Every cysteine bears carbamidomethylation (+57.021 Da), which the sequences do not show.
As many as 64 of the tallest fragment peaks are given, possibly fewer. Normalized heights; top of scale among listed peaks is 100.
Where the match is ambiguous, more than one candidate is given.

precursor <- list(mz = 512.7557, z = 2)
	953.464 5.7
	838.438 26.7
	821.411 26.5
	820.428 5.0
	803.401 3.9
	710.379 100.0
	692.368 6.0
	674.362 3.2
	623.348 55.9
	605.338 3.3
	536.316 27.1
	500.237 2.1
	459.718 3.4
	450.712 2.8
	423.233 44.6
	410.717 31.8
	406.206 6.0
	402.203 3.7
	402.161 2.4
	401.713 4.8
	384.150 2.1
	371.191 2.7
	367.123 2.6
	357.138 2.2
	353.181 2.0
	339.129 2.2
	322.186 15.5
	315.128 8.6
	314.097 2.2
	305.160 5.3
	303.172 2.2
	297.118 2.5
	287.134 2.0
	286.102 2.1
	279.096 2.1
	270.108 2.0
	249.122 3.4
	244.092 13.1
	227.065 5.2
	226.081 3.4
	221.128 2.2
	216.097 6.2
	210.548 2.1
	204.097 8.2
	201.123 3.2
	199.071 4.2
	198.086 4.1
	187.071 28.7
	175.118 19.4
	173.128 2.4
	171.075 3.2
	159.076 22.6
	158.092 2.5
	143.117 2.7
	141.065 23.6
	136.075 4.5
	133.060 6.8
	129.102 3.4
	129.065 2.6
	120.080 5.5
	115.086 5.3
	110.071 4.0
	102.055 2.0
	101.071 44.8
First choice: ADQSSLTFR (confident)
Mods: none
Precursor error: -1.6 ppm
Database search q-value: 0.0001
Precursor neutral mass: 1023.497 Da
Residues whose order the peaks leave open: none
Peak annotations:
* 101.071 = immonium Q
* 120.080 = immonium F
* 158.092 = y1-17
* 159.076 = a2
* 173.128 = int. SL-28
* 175.118 = y1
* 187.071 = b2
* 198.086 = int. QS-18
* 201.123 = int. SL
* 216.097 = int. QS
* 221.128 = int. TF-28
* 244.092 = int. DQ
* 249.122 = int. TF
* 287.134 = a3
* 297.118 = b3-18
* 303.172 = y5-18^2
* 305.160 = y2-17
* 315.128 = b3
* 322.186 = y2
* 384.150 = b4-18
* 402.161 = b4
* 406.206 = y3-17
* 410.717 = y7-18^2
* 423.233 = y3
* 536.316 = y4
* 605.338 = y5-18
* 623.348 = y5
* 692.368 = y6-18
* 710.379 = y6
* 820.428 = y7-18
* 821.411 = y7-17
* 838.438 = y7
* 953.464 = y8

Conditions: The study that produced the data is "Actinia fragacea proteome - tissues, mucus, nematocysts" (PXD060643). Sample source (organism): Actinia fragacea. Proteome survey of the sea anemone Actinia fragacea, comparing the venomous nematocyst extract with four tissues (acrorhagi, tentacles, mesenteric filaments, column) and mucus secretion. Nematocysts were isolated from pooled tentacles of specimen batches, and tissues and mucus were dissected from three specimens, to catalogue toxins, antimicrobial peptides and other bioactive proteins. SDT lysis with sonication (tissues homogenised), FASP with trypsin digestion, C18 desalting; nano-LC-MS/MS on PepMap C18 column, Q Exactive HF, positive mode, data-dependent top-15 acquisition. Sample details: extract: SDT buffer protein extract, trypsin digest. Enzymatic digestion was performed using trypsin. Acquisition: HCD on Q Exactive HF.